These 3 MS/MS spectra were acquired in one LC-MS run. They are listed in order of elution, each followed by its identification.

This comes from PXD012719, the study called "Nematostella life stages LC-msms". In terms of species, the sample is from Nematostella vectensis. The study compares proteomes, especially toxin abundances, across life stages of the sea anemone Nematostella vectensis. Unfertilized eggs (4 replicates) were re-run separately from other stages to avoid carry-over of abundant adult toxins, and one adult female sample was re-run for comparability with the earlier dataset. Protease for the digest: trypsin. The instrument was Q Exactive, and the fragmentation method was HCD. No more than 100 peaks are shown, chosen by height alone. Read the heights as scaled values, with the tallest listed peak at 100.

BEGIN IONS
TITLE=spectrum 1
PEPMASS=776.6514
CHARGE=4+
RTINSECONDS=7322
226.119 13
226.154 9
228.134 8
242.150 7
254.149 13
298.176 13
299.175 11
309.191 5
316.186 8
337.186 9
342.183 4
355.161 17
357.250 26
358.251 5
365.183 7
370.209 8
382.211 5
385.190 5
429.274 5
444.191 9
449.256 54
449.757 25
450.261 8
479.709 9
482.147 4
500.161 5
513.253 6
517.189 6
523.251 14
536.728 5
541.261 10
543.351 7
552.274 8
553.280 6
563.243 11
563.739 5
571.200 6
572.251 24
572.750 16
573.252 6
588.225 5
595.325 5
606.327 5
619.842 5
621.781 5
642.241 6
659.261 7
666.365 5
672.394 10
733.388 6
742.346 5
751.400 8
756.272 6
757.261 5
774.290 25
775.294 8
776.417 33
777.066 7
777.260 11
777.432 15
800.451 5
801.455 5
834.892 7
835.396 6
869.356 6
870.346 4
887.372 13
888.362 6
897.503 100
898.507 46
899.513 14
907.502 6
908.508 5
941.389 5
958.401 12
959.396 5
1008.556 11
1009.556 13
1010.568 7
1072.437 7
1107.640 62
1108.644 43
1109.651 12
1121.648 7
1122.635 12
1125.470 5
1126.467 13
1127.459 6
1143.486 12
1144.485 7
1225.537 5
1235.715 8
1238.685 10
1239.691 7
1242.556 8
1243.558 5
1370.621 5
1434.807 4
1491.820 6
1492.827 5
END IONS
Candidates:
1. QGDSEAADLANAVQLQGPVMPIPQESVPIK picked at isotope +1 0.99
Mods: none
Residues the ladder does not order: Q1-E5, N11-A12, L15-Q16, P18-V19, P21-I22, S26-V27, P28-K30
Annotation: int. PQ (226.119); int. VQ (228.134); int. QL (242.150); int. GPV (254.149); int. MPI (342.183); int. PQE (355.161); y3+ (357.250); y3+ isotope (358.251); int. QLQ (370.209); int. QGPV (382.211); int. GPVM (385.190); y8++ (449.256); y8++ isotope (449.757); y8++ 2nd isotope (450.261); b5-NH3+ (500.161); b5+ (517.189); int. PQESV (541.261); y5+ (543.351); b6-NH3+ (571.200); b6+ (588.225); y11++ (619.842); b7-NH3+ (642.241); b7+ (659.261); y6+ (672.394); b8-H2O+ (756.272); b8-NH3+ (757.261); b8+ (774.290); b8+ isotope (775.294); y7+ (800.451); y7+ isotope (801.455); b9-H2O+ (869.356); b9-NH3+ (870.346); b9+ (887.372); y8+ (897.503); y8+ isotope (898.507); y8+ 2nd isotope (899.513); b10-NH3+ (941.389); b10+ (958.401); y10+ (1107.640); y10+ isotope (1108.644); y10+ 2nd isotope (1109.651); b12-H2O+ (1125.470); b12-NH3+ (1126.467); b12+ (1143.486); b12+ isotope (1144.485); b13-NH3+ (1225.537); y11+ (1238.685); y11+ isotope (1239.691); b13+ (1242.556); b13+ isotope (1243.558); b14+ (1370.621); y13+ (1434.807); y14+ (1491.820); y14+ isotope (1492.827)

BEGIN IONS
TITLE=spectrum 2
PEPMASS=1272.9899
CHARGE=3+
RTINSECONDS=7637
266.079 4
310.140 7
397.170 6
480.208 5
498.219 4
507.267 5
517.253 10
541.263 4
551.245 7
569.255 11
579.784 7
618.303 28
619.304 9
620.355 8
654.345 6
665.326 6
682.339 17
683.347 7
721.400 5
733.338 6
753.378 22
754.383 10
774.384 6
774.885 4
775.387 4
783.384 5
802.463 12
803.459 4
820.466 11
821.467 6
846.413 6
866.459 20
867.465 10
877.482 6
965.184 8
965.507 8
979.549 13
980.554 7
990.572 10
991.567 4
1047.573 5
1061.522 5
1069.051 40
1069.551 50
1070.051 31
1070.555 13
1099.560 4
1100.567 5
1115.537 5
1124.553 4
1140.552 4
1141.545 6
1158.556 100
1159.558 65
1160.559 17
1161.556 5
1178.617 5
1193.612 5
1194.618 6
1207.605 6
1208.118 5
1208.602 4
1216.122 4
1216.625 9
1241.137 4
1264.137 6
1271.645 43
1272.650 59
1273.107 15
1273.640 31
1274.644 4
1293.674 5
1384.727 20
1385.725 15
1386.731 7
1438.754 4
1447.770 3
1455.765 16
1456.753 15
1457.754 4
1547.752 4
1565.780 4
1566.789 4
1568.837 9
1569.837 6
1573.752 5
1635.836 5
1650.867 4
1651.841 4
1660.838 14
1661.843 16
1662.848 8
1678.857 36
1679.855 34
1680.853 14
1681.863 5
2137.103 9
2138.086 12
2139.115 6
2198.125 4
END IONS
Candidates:
1. AAVHQLTVGLGMDGNTLPPDSTALAILPNTLDTPMNR picked at isotope +2 0.99
Mods: none
Residues the ladder does not order: A1-Q5, G11-M12, G14-T16, P18-A23, N29-T30, P34-R37
Annotation: int. PPD (310.140); int. PPDS (397.170); int. PPDST (498.219); b5+ (507.267); y4+ (517.253); int. PNTLD (541.263); int. PPDSTA (569.255); y10++ (579.784); y5+ (618.303); y5+ isotope (619.304); b6+ (620.355); b7+ (721.400); y6+ (733.338); b16-H2O++ (774.384); b16-H2O++ isotope (774.885); b16-H2O++ 2nd isotope (775.387); b16++ (783.384); b8-H2O+ (802.463); b8-H2O+ isotope (803.459); b8+ (820.466); b8+ isotope (821.467); y7+ (846.413); b9+ (877.482); b10+ (990.572); b10+ isotope (991.567); y9+ (1061.522); y20++ (1069.051); y20++ isotope (1069.551); y20++ 2nd isotope (1070.051); y20++ 3rd isotope (1070.555); b23-NH3++ (1115.537); y10-H2O+ (1140.552); y10-NH3+ (1141.545); y10+ (1158.556); y10+ isotope (1159.558); y10+ 2nd isotope (1160.559); y10+ 3rd isotope (1161.556); b12+ (1178.617); b25-NH3++ (1207.605); b25++ (1216.122); b25++ isotope (1216.625); b26-NH3++ (1264.137); b13+ (1293.674); y12+ (1384.727); y12+ isotope (1385.725); y12+ 2nd isotope (1386.731); y13-NH3+ (1438.754); y13+ (1455.765); y30++ (1547.752); b16+ (1565.780); b16+ isotope (1566.789); y14+ (1568.837); y14+ isotope (1569.837); a17+ (1650.867); b17-H2O+ (1660.838); b17-H2O+ isotope (1661.843); b17-H2O+ 2nd isotope (1662.848); b17+ (1678.857); b17+ isotope (1679.855); b17+ 2nd isotope (1680.853); b17+ 3rd isotope (1681.863); y20+ (2137.103)

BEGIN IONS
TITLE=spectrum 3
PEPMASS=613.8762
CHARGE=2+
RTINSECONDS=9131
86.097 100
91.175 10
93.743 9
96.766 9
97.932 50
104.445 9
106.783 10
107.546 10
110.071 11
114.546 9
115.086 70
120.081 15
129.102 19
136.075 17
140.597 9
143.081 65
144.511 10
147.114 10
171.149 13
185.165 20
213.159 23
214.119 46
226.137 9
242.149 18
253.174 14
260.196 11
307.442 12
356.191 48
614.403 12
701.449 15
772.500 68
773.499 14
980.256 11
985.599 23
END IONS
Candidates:
1. [+43.0058]-VVNVASLAGLLK 0.85
2. anything else 0.15
Mods: carbamylation on the N-terminus
Residues the ladder does not order: S6-L10
Annotation: imm(L/I) (86.097); a1+ (115.086); y1-H2O+ (129.102); b1+ (143.081); y1+ (147.114); int. VN (214.119); b2+ (242.149); y2+ (260.196); b3+ (356.191); y7+ (701.449); y8+ (772.500); y8+ isotope (773.499); y10+ (985.599)